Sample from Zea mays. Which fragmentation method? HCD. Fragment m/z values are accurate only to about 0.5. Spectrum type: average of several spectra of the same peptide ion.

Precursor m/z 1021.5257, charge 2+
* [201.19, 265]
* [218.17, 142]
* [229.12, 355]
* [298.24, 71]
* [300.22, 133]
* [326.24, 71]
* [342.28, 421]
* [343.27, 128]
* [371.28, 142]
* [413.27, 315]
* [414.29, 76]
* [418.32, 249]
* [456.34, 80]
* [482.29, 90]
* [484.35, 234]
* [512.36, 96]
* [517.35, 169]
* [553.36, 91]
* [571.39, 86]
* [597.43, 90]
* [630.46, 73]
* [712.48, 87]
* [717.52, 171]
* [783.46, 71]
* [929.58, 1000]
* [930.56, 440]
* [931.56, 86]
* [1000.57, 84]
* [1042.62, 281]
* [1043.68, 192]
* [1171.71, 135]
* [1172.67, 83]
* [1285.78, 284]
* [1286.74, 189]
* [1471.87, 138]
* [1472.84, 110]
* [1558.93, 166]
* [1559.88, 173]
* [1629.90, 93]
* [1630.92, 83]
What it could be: {"DLLAASWNELPDSLVAEAK": "secure"}
Mods: none
Formula: C91H144N22O31
Calculated mass: 2041.0368 Da
Explained intensity: 85%
Backbone bonds with an ion: 14 of 18
Order taken from the database: D1-L2, P11-D12, A16-E17, A18-K19
Matched peaks:
| m/z | ion |
|---|---|
| 929.58 | y(9) |
| 930.56 | y(9)+i |
| 342.28 | b(3) |
| 229.12 | b(2) |
| 413.27 | b(4) |
| 1285.78 | y(12) |
| 1042.62 | y(10) |
| 201.19 | a(2) or y(2)-NH3 |
| 418.32 | y(4) |
| 484.35 | b(5) |
| 1043.68 | y(10)+i |
| 1286.74 | y(12)+i |
| 1559.88 | y(14)+i |
| 717.52 | y(7) |
| 517.35 | y(5) |
| 1558.93 | y(14) |
| 218.17 | y(2) |
| 1471.87 | y(13) |
| 1171.71 | y(11) |
| 1472.84 | y(13)+i |
| 1629.90 | y(15) |
| 553.36 | b(6)-H2O |
| 571.39 | b(6) |
| 1000.57 | b(9) |
| 1630.92 | y(15)+i |
| 1172.67 | y(11)+i |
| 456.34 | a(5) |
| 414.29 | b(4)+i |
| 630.46 | y(6) |